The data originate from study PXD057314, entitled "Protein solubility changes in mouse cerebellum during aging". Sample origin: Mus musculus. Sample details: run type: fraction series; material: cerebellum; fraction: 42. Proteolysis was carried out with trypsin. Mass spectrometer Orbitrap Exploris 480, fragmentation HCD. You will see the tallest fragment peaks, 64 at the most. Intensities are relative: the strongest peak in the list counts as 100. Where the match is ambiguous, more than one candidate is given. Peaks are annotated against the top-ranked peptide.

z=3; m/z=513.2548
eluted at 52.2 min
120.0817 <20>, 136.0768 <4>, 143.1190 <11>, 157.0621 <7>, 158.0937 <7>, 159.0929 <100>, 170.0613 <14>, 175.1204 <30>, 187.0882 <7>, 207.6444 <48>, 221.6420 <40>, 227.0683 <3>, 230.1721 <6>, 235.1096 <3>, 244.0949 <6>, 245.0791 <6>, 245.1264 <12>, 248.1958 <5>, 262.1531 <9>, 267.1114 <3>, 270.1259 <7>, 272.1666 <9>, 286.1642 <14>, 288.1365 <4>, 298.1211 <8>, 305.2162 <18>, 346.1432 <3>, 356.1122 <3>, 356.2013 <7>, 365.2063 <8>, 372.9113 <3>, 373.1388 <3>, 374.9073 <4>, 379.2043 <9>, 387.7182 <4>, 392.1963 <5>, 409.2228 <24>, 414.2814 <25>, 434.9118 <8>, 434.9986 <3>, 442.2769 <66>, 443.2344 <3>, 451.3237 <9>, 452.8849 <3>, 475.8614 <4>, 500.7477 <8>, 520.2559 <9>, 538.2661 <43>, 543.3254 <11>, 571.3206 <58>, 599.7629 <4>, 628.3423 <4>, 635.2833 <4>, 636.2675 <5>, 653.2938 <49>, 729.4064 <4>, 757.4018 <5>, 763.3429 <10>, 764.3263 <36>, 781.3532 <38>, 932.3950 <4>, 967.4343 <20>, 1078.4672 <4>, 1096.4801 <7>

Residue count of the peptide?
It contains 9 residues.

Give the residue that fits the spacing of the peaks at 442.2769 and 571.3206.
Observed difference: 129.0437. Matching residue: glutamate (E). Residue mass: 129.0426.

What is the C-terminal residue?
R = arginine.

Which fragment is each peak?
175.1204 = y1 +R | 262.1531 = y2 +S | 409.2228 = y3 +F | 538.2661 = y4 +E | 653.2938 = y5 +D | 781.3532 = y6 +Q | 967.4343 = y7 +W | 1096.4801 = y8 +E | 442.2769 = b1 +[TMTpro]-H | 221.6420 = b1++ | 571.3206 = b2 +E | 286.1642 = b2++ | 757.4018 = b3 +W | 379.2043 = b3++ | 443.2344 = b4++ +Q | 500.7477 = b5++ +D | 158.0937 = y1-NH3 | 245.1264 = y2-NH3 | 392.1963 = y3-NH3 | 520.2559 = y4-H2O | 635.2833 = y5-H2O | 636.2675 = y5-NH3 | 763.3429 = y6-H2O | 764.3263 = y6-NH3 | 1078.4672 = y8-H2O | 414.2814 = a1 | 543.3254 = a2 | 729.4064 = a3 | 227.0683 = int DE-H2O | 235.1096 = int FS | 244.0949 = int QD | 245.0791 = int DE | 373.1388 = int QDE | 120.0817 = immonium F | 159.0929 = immonium W | 305.2162 = whole tag

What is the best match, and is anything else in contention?
[TMTpro]-HEWQDEFSR [0.99]

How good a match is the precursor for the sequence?
Since the calculated m/z is 513.2500, the error works out to +9.3 ppm.

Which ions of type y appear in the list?
y1, y2, y3, y4, y5, y6, y7 and y8.

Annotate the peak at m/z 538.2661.
The ion observed at m/z 538.2661 is y4. It represents the last 4 residues (EFSR), charge 1+.

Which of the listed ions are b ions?
b1, b2, b3, b4 and b5.